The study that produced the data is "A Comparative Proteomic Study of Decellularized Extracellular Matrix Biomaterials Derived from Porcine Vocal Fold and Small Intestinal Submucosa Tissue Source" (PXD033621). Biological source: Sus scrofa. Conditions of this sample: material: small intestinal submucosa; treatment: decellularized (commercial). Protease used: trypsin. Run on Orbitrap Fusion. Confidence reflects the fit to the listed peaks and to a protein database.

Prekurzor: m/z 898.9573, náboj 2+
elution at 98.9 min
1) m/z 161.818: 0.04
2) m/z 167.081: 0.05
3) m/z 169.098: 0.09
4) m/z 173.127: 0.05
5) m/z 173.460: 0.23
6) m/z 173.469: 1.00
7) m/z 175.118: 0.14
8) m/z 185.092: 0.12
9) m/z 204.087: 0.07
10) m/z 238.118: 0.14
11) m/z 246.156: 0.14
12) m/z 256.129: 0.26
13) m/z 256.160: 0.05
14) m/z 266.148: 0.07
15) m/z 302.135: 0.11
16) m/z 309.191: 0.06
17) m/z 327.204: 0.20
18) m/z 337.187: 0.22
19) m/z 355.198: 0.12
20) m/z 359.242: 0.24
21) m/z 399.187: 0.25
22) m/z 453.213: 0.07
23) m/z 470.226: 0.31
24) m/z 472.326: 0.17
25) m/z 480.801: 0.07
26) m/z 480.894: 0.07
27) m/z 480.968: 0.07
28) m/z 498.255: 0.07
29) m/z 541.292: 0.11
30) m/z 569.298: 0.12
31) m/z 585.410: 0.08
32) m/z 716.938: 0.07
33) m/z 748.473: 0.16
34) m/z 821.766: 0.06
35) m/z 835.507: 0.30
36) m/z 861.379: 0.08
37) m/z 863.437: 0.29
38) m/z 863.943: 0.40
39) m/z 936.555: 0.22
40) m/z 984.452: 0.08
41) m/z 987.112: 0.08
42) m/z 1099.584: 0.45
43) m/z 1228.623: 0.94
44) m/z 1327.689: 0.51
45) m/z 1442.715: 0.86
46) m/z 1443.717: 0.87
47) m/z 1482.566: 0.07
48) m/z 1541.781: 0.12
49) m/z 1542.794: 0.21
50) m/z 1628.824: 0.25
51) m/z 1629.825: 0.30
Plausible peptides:
* APSVDVEM(+31.99)TSYLLLAR	probable
PTMs: dioxidation on M8; Chemical formula: C78H129N19O27S; Calculated mass: 1795.9026 Da; Intensity explained: 80%; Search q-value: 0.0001; Residues the ladder does not order: none
What each peak is: 175.118 = y1 | 246.156 = y2 | 359.242 = y3 | 472.326 = y4 | 585.410 = y5 | 748.473 = y6 | 835.507 = y7 | 936.555 = y8 | 1099.584 = y9 | 1228.623 = y10 | 1327.689 = y11 | 1442.715 = y12 | 1541.781 = y13 | 1628.824 = y14 | 863.437 = y15^2+ | 169.098 = b2 | 256.129 = b3 | 355.198 = b4 | 470.226 = b5 | 569.298 = b6 | 861.379 = b8 | 541.292 = y9-H2O^2+ | 238.118 = b3-H2O | 337.187 = b4-H2O | 327.204 = a4 | 167.081 = internal PS-H2O | 185.092 = internal PS | 302.135 = internal SVD | 399.187 = internal PSVD | 498.255 = internal PSVDV | 863.943 = y15^2+ isotope | 1443.717 = y12 isotope | 1542.794 = y13 isotope | 1629.825 = y14 isotope